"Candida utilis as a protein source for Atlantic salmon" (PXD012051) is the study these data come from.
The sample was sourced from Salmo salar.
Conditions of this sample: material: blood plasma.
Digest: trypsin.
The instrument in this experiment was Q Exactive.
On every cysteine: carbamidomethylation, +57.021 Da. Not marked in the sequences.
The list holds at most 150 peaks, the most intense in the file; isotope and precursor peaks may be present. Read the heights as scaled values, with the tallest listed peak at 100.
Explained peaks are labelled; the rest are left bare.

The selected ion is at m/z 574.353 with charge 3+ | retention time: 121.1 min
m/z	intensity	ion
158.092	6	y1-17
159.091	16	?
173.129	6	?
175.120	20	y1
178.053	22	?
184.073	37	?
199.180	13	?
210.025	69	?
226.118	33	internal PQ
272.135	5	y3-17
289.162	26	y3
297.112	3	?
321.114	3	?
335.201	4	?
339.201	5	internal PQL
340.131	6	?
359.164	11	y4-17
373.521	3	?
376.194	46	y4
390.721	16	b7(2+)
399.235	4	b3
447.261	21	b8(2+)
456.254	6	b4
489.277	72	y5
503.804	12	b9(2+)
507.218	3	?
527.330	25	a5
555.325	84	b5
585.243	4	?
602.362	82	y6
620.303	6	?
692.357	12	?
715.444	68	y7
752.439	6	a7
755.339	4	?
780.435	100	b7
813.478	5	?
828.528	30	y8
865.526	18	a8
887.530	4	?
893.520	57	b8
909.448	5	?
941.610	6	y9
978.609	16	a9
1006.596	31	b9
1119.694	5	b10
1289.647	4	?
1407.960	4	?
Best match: RIEGVPQLLILLSGGR
Estimated probability: 85%
Also possible: RLEGVPQLLILLSGGR, probability 15%
Modified residues: none
Monoisotopic mass: 1720.0359 Da